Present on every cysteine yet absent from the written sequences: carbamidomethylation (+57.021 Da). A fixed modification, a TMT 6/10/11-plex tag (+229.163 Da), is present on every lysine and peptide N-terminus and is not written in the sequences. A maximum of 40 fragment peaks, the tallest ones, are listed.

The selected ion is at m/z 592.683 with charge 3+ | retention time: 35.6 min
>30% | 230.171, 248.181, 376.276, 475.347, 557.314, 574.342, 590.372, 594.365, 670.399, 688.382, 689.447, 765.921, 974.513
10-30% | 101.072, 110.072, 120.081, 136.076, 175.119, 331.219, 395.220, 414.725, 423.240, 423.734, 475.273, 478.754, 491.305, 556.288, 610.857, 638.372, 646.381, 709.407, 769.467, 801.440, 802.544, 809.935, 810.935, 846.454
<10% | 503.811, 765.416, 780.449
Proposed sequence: GSTVNTGQLVDVK
Est. probability: 0.99
Elemental formula: C71[13C]8H136N18[15N]2O25; Calculated monoisotopic mass: 1775.0195 Da; Intensity explained: 42%; Backbone bonds with an ion: 9 of 12; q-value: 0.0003
Matched peaks: y1 376.28; y3 590.37; y2 475.35; y4 689.45; intact tag 230.17; b5 688.38; b4 574.34; b8 974.51; b7 846.45; b3 475.27; Q immonium 101.07

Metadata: Sample species: Rattus norvegicus. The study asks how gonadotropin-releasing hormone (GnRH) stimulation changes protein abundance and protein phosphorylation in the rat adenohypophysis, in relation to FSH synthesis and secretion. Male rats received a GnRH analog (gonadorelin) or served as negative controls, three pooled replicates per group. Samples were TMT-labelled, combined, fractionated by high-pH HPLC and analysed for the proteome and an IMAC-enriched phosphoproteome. Recorded for this sample: material: adenohypophysis; multiplexed conditions: negative control and GnRH (gonadorelin) treated. The digest was prepared with trypsin. Instrument = Q Exactive HF; fragmentation = HCD.